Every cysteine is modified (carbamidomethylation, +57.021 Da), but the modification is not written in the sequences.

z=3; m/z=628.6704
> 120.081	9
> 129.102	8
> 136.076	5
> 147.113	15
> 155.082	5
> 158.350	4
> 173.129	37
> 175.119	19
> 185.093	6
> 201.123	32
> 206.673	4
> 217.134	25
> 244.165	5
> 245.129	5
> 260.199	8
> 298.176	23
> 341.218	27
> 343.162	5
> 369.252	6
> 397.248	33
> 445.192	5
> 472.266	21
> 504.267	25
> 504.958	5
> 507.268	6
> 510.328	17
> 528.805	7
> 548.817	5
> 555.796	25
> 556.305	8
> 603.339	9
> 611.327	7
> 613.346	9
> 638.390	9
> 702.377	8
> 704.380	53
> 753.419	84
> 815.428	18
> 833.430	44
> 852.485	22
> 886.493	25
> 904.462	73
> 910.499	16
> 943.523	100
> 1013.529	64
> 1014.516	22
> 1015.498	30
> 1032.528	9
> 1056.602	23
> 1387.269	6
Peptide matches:
1) SPLVLQDVQAETVDEIK [high]
PTMs: none
Theoretical neutral mass: 1882.9888 Da
Intensity explained: 60%
Bond coverage: 14 of 16
From protein: Titin homolog (LOC113500926, A0A7E5WB68)
Protein's organism: Trichoplusia ni
Order taken from the database: S1-P2, D14-E15
Fragment ions: b7 753.419, y8 904.462, y6 704.380, y7 833.430, int(TV-CO) 173.129, b4 397.248, int(TV) 201.123, y9-NH3 1015.498, int(VLQ) 341.218, y4 504.267, b3 298.176, y9-H2O 1014.516, b8 852.485, y7-H2O 815.428, b5 510.328, y1 147.113, y9 1032.528, y5 603.339, b6 638.390, y2 260.199, y1-H2O 129.102, a4 369.252, b2 185.093, int(ETVD) 445.192, int(QDV) 343.162

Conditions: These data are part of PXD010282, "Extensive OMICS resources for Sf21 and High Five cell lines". The study's record names Spodoptera frugiperda and Trichoplusia ni. The sample: strain: High Five; material: cells; extract: tryptic peptides, high pH reversed-phase prefractionated; method: MaxQuant Andromeda peak list, HCD FTMS. The protease used was trypsin. These are deconvoluted peaks, so an ion of higher charge, the precursor included, can appear at its 1+ m/z.